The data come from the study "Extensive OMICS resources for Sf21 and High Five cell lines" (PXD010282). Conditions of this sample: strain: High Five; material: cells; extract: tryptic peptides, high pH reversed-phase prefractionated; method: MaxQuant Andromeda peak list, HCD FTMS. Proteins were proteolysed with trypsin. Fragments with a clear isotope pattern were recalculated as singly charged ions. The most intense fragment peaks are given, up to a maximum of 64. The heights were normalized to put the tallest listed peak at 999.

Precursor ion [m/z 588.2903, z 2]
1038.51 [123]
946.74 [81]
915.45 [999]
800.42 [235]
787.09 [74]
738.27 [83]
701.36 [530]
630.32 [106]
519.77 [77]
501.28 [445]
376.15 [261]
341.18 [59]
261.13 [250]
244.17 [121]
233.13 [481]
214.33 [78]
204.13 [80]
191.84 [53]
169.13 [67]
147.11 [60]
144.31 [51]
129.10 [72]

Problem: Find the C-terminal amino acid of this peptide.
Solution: Arginine, R.

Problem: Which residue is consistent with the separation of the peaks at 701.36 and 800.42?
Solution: The gap is 99.06, which matches valine (V), residue mass 99.07.

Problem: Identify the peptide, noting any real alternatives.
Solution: {"M[+15.9949]IDVAEPTQR": 0.99}

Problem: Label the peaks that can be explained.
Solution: 233.13: a2, 261.13: b2, 376.15: b3, 501.28: y4, 630.32: y5, 701.36: y6, 800.42: y7, 915.45: y8

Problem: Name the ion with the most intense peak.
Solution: What appears at m/z 915.45 is y8, namely the last 8 residues (DVAEPTQR), charge 1+.